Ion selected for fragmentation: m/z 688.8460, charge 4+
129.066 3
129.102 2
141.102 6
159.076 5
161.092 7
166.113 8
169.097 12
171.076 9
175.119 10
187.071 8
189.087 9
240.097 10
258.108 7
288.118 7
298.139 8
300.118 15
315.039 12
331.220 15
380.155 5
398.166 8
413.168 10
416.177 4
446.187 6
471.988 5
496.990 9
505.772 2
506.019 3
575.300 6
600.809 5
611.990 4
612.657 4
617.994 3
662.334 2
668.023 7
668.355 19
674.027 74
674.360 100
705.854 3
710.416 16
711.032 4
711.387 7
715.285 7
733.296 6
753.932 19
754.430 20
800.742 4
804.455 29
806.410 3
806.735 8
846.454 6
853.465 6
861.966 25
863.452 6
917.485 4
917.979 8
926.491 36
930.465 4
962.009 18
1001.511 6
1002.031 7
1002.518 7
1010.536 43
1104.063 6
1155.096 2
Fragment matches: y1 at 175.119; y2 at 331.220; y2^2 at 166.113; y12^2 at 710.416; y13^2 at 753.932; y14^2 at 804.455; y15^2 at 861.966; y16^2 at 926.491; y16^3 at 617.994; y17^2 at 962.009; y18^2 at 1010.536; y18^3 at 674.027; b2 at 189.087; b4 at 446.187; b7 at 733.296; y4-H2O at 575.300; y16-H2O^2 at 917.485; y16-NH3^2 at 917.979; y18-NH3^2 at 1002.031; b2-H2O at 171.076; b3-H2O at 300.118; b7-H2O at 715.285; a2 at 161.092; internal PA-CO at 141.102; internal TG at 159.076; internal PA at 169.097; internal GE at 187.071; internal EQ-H2O at 240.097; internal EQ at 258.108; internal TGE at 288.118; internal EPA at 298.139; internal PAED at 413.168; internal EQTG at 416.177; y18^3 M+1 at 674.360; y13^2 M+1 at 754.430
Top candidate: TSEQTGEPAEDTSGVIKMAVKFDRR
Conf.: 0.90
Other candidates: none found
Mods: none
Explained intensity: 78%

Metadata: Organism(s): Homo sapiens. The protein sample was treated with trypsin for digestion. Fragment ions were generated by HCD.